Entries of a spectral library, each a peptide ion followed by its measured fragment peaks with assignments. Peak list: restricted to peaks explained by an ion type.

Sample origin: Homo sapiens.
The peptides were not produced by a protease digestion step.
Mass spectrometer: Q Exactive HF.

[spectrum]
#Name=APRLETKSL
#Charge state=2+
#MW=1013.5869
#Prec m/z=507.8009
质荷比 相对强度 归属
1014.594 9999 parent
883.500 5633 b8
796.468 9253 b7
668.372 5209 b6
650.362 1651 b6-H2O
640.382 853 a6
567.324 3895 b5
433.247 1287 b8-H2O^2
325.199 1130 b3
219.134 6288 y2
201.124 2100 y2-H2O
132.102 1751 y1
86.097 4420 imm. L/I
84.081 6650 imm. K-NH3
84.045 1244 imm. E-H2O
Certainty: 99%

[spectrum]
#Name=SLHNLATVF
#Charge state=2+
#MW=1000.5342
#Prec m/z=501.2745
质荷比 相对强度 归属
737.395 751 b7
719.386 3388 b7-H2O
636.346 1424 b6
618.338 771 b6-H2O
565.309 1752 b5
452.227 1656 b4
338.183 805 b3
265.155 778 y2
252.108 673 int. HN
201.124 687 b2
173.129 1853 a2
166.087 7953 y1
120.081 6581 imm. F
86.097 3628 imm. L/I
72.082 9999 imm. V
Certainty: 99%

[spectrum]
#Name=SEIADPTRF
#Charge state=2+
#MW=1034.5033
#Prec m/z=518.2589
质荷比 相对强度 归属
819.437 2881 y7
706.353 5273 y6
635.315 3117 y5
520.289 9999 y4
330.166 1284 b3
312.156 238 b3-H2O
300.156 522 int. IAD
217.082 5878 b2
189.087 2790 a2
185.129 333 int. IA
166.086 344 y1
157.134 444 int. IA-CO
120.081 386 imm. F
102.056 301 imm. E
86.097 3276 imm. L/I
Certainty: 99%